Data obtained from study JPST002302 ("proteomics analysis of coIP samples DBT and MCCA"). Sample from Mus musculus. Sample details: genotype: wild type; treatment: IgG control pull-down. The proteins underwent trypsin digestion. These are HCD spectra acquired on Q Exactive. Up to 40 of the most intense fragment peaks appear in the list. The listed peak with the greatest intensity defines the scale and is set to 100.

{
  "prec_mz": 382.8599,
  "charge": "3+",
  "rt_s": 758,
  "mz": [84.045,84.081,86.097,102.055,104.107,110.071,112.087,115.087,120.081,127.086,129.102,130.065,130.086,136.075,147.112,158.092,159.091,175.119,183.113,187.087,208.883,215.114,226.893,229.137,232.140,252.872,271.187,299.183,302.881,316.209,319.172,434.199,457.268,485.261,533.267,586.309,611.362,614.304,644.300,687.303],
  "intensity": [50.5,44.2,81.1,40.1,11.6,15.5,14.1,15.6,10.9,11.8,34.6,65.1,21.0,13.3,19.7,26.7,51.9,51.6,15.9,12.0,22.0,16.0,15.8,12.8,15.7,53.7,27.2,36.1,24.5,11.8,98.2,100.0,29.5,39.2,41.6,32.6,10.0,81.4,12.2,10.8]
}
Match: RAAWEVDSGR
ID confidence: 0.99
Molecular formula: C48H75N17O16
Precursor mass error: +0.1 ppm
Matched intensity: 59%
From protein: Medium-chain specific acyl-CoA dehydrogenase, mitochondrial (Acadm, P45952)
Location: 339-348
Organism: Mus musculus
Order not fixed by the main ion series: R1-A3
Peak identities: y1+ = 175.119, y2+ = 232.140, y3+ = 319.172, y4+ = 434.199, y5+ = 533.267, b3+ = 299.183, b4+ = 485.261, b5+ = 614.304, y1-NH3+ = 158.092, y2-NH3+ = 215.114, y6-H2O+ = 644.300, a3+ = 271.187, a4+ = 457.268, a5+ = 586.309, imm(E-H2O) = 84.045, imm(E) = 102.055, imm(R-NH3) = 112.087, imm(W) = 159.091